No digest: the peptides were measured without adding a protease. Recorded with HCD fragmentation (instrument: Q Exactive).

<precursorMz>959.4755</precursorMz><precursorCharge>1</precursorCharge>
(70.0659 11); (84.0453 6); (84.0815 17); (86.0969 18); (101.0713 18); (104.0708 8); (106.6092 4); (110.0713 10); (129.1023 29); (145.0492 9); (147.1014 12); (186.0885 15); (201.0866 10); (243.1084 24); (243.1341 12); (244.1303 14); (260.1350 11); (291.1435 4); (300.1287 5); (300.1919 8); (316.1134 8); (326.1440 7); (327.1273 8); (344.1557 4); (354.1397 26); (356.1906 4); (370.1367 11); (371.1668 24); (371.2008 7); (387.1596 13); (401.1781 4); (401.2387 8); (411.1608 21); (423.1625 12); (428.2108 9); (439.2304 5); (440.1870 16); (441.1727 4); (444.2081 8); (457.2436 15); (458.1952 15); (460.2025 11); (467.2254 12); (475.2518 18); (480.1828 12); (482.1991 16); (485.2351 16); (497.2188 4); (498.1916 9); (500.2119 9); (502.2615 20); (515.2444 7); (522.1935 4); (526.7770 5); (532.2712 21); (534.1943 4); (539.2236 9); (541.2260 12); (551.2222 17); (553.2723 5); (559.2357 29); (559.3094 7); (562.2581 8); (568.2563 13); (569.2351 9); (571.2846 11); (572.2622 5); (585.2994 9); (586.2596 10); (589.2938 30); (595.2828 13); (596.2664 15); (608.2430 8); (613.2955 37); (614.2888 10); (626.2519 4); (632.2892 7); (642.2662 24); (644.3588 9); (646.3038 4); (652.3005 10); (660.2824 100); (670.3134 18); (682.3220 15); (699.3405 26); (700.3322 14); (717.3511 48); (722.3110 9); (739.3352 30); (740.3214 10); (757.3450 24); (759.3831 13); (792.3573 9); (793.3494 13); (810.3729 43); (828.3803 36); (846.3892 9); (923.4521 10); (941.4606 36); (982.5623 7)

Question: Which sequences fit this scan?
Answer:
1. IEQGGQGSAL - near certain, 99%

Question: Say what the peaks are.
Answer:
84.0453	Imm-E-H2O
86.0969	Imm-L/I
101.0713	Imm-Q
243.1084	int QGG
243.1341	b2
300.1287	int GGQG
344.1557	int QGSA
371.1668	int QGGQ
428.2108	b4
457.2436	y5-H2O
467.2254	b5-H2O
475.2518	y5
485.2351	b5
515.2444	y6-NH3
532.2712	y6
571.2846	y7-H2O
572.2622	y7-NH3
585.2994	a6
589.2938	y7
595.2828	b6-H2O
596.2664	b6-NH3
613.2955	b6
652.3005	b7-H2O
670.3134	b7
699.3405	y8-H2O
700.3322	y8-NH3
717.3511	y8
739.3352	b8-H2O
740.3214	b8-NH3
757.3450	b8
810.3729	b9-H2O
828.3803	b9
846.3892	y9
941.4606	parent-H2O
Likely interfering peptide: AEDKDTPAL [z=1] - b2 201.0866, y3 300.1919, b3 316.1134, y4 401.2387, b4 444.2081, b5 559.2357, y6 644.3588, b6 660.2824, y7 759.3831